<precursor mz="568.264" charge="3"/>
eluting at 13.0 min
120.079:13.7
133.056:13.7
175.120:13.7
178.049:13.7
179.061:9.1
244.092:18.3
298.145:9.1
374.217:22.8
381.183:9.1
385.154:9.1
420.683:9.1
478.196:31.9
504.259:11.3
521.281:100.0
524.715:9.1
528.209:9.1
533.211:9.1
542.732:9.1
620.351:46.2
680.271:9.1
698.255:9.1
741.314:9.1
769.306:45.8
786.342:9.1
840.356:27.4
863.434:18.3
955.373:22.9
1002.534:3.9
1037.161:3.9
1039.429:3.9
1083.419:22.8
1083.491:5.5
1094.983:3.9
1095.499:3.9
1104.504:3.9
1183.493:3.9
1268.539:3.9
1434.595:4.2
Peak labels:
521.281,y4
620.351,y5
769.306,b8
478.196,b10^2+
840.356,b9
955.373,b10
374.217,y3
1083.419,b11
244.092,DQ internal
863.434,y7
120.079,F immonium
175.120,y1
504.259,y4-NH3
381.183,b4
385.154,b8^2+
420.683,b9^2+
533.211,b11-H2O^2+
680.271,b7-H2O
741.314,a8
Rank 1: TAHADSDAADQVFAQR
How sure: secure
Mods: none
Chemical formula: C70H107N23O27
Monoisotopic mass: 1701.7707 Da
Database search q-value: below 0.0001
Order not fixed by the main ion series: T1-A4, D5-A8, A14-Q15

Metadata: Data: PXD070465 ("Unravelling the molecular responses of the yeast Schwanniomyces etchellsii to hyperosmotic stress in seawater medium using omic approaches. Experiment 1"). Cells lysed, protein cleaned on 1D SDS-PAGE gel, trypsin digestion; nanoLC C18, 45 min gradient, TripleTOF 6600plus in SWATH mode, spectral library from gel slices. Conditions of this sample: organism: Schwanniomyces etchellsii; strain: CECT 11406; material: yeast cells. The digest was prepared with trypsin. Data acquired on TripleTOF 6600+.